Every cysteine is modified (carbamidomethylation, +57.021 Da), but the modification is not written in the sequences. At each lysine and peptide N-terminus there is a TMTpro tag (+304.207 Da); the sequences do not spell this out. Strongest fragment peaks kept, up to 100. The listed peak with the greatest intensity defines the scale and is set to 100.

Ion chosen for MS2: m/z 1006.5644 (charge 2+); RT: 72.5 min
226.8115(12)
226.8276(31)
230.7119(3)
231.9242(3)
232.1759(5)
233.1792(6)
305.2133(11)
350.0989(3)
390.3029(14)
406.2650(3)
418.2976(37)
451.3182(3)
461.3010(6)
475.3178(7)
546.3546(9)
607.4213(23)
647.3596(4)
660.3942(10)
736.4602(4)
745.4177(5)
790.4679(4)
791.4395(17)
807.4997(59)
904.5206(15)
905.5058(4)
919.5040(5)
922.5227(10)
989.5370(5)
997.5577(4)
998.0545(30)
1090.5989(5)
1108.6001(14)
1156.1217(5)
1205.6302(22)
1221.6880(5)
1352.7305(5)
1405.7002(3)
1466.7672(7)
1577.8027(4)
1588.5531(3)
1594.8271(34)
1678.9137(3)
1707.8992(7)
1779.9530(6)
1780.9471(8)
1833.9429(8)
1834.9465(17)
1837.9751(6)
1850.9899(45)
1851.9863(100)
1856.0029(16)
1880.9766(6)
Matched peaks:
607.42: y2+ +KR
736.46: y3+ +E
807.50: y4+ +A
922.52: y5+ +D
1108.60: y6+ +W
1221.69: y7+ +I
1352.73: y8+ +M
1466.77: y9+ +N
1594.83: y11+ +GA
418.30: b1+ +I
475.32: b2+ +G
546.35: b3+ +A
660.39: b4+ +N
791.44: b5+ +M
904.52: b6+ +I
1090.60: b7+ +W
1205.63: b8+ +D
1405.70: b10+ +AE
919.50: b11++ +K
790.47: y4-NH3+
905.51: y5-NH3+
1577.80: y11-NH3+
390.30: a1+
997.56: prec-H2O++
998.05: prec-NH3++
305.21: cleaved tag
Assignment: IGANMIWDAEKR - secure
Modifications: only the fixed ones
Theoretical neutral mass: 2011.1170 Da
Share of listed intensity explained: 53%
Cleavages seen: 11 of 11
Observed mass: 2011.114 Da
Order not fixed by the main ion series: none

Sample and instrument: Digestion of the proteins employed trypsin. Instrument | Orbitrap Fusion Lumos.